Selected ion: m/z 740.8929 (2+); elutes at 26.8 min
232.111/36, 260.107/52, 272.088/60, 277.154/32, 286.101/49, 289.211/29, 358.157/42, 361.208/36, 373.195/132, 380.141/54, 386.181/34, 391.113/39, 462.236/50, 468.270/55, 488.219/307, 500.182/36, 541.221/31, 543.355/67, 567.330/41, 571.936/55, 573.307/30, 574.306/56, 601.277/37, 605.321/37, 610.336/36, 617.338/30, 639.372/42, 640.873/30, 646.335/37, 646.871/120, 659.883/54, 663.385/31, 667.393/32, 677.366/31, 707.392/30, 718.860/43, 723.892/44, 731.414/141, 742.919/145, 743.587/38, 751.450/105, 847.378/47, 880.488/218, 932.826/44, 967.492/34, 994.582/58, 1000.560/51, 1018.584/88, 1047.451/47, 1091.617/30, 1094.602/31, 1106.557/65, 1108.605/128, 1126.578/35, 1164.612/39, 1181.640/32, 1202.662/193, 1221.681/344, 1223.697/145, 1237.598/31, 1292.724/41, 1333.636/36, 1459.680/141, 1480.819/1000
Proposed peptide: [+57.0215]-MALDIEIATYRK
ID confidence: strong, 85%
Monoisotopic mass: 1479.7756 Da | Share of listed intensity explained: 29% | Bond coverage: 7 of 11
Explained peaks:
567.330 y4
751.450 y6
880.488 y7
1108.605 y9
1221.681 y10
1292.724 y11
646.871 y11++
260.107 b2
373.195 b3
488.219 b4
232.111 a2

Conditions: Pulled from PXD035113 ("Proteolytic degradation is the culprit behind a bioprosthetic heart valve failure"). The sample comes from Homo sapiens. Digestion protease: trypsin. Acquisition instrument: maXis.